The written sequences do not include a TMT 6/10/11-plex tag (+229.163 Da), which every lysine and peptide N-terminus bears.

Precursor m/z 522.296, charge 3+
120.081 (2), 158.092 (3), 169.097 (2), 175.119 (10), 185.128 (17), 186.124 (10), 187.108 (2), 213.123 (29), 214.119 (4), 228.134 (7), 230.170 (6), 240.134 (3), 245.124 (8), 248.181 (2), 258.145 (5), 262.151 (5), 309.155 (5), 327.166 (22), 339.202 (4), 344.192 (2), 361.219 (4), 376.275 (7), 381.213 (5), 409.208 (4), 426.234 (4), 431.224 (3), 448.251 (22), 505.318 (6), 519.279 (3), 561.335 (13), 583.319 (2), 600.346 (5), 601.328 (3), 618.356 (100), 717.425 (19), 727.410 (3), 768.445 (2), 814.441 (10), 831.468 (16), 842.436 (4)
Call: M(ox)AAVVDEVEK (likely, 80%)
Measured neutral mass: 1563.866 Da
Ion assignments: y1 (376.275), y2 (505.318), b2 (448.251), b3 (519.279), b4 (618.356), b5 (717.425), b4-H2O (600.346), b6-CH4SO (768.445), b6-H2O (814.441), intact tag (230.170)

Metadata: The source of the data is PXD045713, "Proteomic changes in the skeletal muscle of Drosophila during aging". The sample was obtained from Drosophila melanogaster. The sample: run type: fraction series; strain: w1118; material: thorax (skeletal muscle), male; mixed conditions: age 1 week and 8 weeks; fraction: 12. Protein cleavage by trypsin. Precursors were fragmented using HCD; instrument: Orbitrap Fusion.